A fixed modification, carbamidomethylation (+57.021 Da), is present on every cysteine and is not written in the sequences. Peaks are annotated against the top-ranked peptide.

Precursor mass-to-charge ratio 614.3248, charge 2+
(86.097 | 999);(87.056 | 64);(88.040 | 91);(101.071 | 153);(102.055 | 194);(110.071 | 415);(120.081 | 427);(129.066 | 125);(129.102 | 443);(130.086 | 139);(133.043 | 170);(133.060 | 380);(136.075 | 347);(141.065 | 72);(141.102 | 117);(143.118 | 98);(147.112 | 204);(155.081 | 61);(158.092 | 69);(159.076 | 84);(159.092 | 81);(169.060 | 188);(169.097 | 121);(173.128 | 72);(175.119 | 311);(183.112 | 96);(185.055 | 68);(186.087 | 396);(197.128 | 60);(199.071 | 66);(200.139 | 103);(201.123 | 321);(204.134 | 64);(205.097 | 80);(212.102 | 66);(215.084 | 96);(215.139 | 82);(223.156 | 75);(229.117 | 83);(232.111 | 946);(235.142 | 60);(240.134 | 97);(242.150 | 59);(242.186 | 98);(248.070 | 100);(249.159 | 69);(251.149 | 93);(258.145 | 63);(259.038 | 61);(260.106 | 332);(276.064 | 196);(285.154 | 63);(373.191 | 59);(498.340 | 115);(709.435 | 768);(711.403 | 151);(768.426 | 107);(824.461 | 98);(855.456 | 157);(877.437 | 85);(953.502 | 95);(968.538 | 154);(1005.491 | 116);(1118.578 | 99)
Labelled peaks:
ion	m/z
imm(L/I)	86.097
a2	232.111
y1-H2O	129.102
b2	260.106
y1	147.112
imm(E)	102.055
a1	133.043
y8	855.456
y9	968.538
imm(Q)	101.071
y6	711.403
y1-NH3	130.086
y7	768.426
y2-H2O	258.145
b3	373.191
Candidates, best first:
1. CVLSGPPQLEK (high, 99%)
Formula: C53H90N14O17S | Monoisotopic mass: 1226.6329 Da | Share of listed intensity explained: 38% | Backbone bonds with an ion: 5 of 10 | Species: Homo sapiens
Probable second peptide in the scan: DCEDPNPLIR (2+), giving y1 175.119, b2 276.064, y4 498.340, y6 709.435, y7 824.461, y8 953.502

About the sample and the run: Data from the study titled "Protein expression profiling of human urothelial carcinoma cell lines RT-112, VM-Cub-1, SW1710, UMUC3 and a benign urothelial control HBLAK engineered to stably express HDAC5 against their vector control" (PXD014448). In terms of species, the sample is from Homo sapiens. Sample details: strain: UM-UC-3; material: cultured cells; genotype: HDAC5 overexpression (lentiviral); health: urothelial carcinoma; medium: DMEM GlutaMAX with 10% fetal calf serum. Peptides were generated by digestion with trypsin. Recorded with HCD fragmentation (instrument: Q Exactive).